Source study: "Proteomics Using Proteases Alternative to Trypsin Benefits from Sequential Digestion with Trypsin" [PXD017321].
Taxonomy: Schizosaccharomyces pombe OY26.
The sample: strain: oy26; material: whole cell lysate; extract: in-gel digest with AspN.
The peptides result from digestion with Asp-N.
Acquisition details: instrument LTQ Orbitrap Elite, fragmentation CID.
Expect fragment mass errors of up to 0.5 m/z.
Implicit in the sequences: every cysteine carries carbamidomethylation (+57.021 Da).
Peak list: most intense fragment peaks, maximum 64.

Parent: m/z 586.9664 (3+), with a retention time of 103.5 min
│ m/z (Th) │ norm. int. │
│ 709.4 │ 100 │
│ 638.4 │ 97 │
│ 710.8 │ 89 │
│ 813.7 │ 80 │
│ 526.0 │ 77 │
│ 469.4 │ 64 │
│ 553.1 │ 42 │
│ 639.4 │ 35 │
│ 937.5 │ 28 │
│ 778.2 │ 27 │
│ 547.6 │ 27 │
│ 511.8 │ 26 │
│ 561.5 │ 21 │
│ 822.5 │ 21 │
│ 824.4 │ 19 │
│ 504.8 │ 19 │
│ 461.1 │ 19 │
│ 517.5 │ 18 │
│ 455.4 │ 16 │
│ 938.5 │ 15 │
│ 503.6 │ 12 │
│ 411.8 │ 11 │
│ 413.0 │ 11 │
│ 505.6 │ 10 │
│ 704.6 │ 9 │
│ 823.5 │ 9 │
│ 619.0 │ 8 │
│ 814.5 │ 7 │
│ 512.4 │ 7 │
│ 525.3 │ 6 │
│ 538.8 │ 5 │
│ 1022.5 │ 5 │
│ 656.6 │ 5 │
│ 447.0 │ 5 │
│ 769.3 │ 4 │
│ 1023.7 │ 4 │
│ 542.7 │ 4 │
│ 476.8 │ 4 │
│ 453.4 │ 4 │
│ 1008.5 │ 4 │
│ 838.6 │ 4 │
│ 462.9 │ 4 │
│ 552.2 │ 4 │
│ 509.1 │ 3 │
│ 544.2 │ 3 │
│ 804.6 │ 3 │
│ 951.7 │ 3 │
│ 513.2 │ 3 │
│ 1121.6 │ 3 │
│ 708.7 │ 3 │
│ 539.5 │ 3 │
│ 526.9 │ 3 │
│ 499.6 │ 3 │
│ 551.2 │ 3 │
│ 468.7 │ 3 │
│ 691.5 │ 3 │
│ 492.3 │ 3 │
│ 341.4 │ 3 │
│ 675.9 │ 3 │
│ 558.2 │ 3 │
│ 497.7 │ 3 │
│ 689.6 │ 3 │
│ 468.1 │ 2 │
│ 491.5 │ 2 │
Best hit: DMHNLVNILAGKTFAD, 0.99
Precursor mass error: +0.2 ppm
Backbone bonds with an ion: 8 of 15
Taxon: Schizosaccharomyces pombe
Observed mass: 1757.877 Da
Matched peaks: 411.8 = y8++, 469.4 = b8++, 525.3 = y10++, 526.0 = b9++, 561.5 = b10++, 638.4 = y6, 639.4 = y6 isotope, 704.6 = b13++, 709.4 = y7, 778.2 = b14++, 813.7 = b15++, 822.5 = y8 or y15++, 824.4 = b7, 937.5 = b8, 938.5 = b8 isotope, 1121.6 = b10